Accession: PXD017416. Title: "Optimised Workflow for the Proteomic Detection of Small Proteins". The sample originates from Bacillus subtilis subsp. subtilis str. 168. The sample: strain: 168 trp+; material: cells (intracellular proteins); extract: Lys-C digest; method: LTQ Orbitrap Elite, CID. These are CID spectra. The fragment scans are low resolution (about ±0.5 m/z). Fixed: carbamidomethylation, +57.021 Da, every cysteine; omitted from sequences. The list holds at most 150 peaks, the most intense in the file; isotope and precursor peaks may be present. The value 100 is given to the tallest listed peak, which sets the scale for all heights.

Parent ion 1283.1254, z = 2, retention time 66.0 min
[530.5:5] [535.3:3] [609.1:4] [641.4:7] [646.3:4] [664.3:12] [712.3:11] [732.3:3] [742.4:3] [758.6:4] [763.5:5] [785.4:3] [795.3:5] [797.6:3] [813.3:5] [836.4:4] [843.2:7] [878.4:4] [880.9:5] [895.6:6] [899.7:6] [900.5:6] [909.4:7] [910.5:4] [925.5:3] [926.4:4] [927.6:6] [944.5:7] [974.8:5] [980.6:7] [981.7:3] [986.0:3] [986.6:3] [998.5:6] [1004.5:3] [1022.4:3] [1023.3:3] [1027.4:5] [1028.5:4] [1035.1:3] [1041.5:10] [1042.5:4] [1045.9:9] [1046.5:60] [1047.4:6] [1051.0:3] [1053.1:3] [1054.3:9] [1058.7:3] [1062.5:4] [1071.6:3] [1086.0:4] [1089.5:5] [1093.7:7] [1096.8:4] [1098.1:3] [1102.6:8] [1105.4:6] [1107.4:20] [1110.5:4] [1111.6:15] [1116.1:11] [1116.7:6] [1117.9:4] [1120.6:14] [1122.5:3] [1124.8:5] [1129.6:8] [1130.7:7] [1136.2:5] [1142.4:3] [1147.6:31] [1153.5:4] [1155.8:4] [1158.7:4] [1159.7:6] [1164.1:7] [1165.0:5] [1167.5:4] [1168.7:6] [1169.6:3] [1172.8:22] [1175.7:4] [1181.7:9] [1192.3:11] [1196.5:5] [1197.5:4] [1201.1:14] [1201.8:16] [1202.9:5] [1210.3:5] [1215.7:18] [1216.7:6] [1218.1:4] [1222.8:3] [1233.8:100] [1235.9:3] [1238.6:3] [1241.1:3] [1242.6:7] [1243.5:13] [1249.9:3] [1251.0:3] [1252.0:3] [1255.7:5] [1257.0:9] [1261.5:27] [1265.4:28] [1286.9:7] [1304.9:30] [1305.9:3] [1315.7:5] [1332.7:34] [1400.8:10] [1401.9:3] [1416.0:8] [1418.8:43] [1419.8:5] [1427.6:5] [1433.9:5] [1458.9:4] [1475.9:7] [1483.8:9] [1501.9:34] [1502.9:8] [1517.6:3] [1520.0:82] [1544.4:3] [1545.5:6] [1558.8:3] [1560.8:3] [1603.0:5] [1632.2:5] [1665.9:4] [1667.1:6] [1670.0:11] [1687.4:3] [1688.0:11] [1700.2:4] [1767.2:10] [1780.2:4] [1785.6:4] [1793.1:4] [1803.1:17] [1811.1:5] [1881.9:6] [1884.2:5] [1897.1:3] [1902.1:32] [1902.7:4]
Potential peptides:
1) ELLNTLADHLLANTPADVEEAMGQ (0.99)
Monoisotopic mass: 2564.2428 Da
Precursor mass error: -2.6 ppm
Intensity explained: 50%
Protein match: Elongation factor Ts (tsf, P80700)
Residues: 90-113
Taxon: Bacillus subtilis
Observed mass: 2564.236 Da
Peptide ends: one end was not made by the enzyme
Assigned peaks: 535.3 [y5], 646.3 [y6-H2O], 664.3 [y6], 763.5 [y7], 878.4 [y8], 1046.5 [y10], 1047.4 [y10 iso1], 1102.6 [b10-H2O], 1116.1 [b21^2+], 1120.6 [b10], 1129.6 [y11-H2O], 1130.7 [y11-H2O iso1], 1147.6 [y11], 1181.7 [b22^2+], 1215.7 [b11-H2O], 1233.8 [b11], 1261.5 [y12], 1304.9 [b12], 1305.9 [b12 iso1], 1332.7 [y13], 1400.8 [b13-H2O], 1418.8 [b13], 1419.8 [b13 iso1], 1501.9 [b14-H2O], 1502.9 [b14-H2O iso1], 1520.0 [b14], 1558.8 [y15], 1670.0 [b16-H2O], 1688.0 [b16], 1803.1 [b17], 1881.9 [y18], 1884.2 [b18-H2O], 1902.1 [b18]